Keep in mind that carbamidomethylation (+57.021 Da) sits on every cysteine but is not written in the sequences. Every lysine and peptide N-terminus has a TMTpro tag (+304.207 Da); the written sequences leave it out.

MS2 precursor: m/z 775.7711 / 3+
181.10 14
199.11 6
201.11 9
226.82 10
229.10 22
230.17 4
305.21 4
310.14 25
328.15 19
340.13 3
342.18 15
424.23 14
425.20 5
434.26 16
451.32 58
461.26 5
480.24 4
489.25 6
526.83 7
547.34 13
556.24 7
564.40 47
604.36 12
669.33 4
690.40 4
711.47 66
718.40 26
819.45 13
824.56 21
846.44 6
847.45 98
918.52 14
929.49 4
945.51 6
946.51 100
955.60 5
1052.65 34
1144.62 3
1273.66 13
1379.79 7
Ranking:
* ELGNEVPTEPMIFLK, almost certain
Molecular formula: C94[13C]14H175N19[15N]4O30S | Calculated monoisotopic mass: 2324.2947 Da | Matched intensity: 93% | Bond coverage: 13 of 14 | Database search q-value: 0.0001 | From protein: Fumarylacetoacetase-like C-terminal domain-containing protein (Bd1253, Q6MNK0) | Residues: 18-32 | Species: Bdellovibrio bacteriovorus | Residues whose order the peaks leave open: P7-T8
Labelled peaks:
m/z 181.10: internal-PT-H2O
m/z 199.11: internal-PT
m/z 201.11: internal-PM-CO
m/z 229.10: internal-PM
m/z 305.21: intact tag
m/z 310.14: internal-PTE-H2O
m/z 328.15: internal-PTE
m/z 342.18: internal-PMI
m/z 434.26: b1
m/z 451.32: y1
m/z 489.25: internal-PMIF
m/z 526.83: y6 2+
m/z 547.34: b2
m/z 556.24: internal-PTEPM
m/z 564.40: y2
m/z 604.36: b3
m/z 669.33: internal-PTEPMI
m/z 690.40: y9 2+
m/z 711.47: y3
m/z 718.40: b4
m/z 819.45: a5
m/z 824.56: y4
m/z 847.45: b5
m/z 918.52: a6
m/z 929.49: b6-NH3
m/z 946.51: b6
m/z 955.60: y5
m/z 1052.65: y6
m/z 1144.62: b8
m/z 1273.66: b9
m/z 1379.79: y9

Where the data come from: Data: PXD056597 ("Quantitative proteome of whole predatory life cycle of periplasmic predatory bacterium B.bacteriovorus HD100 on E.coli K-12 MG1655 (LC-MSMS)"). Source species: Bdellovibrio bacteriovorus HD100. Enzymatic digestion was performed using trypsin. MS/MS acquired on Orbitrap Fusion Lumos.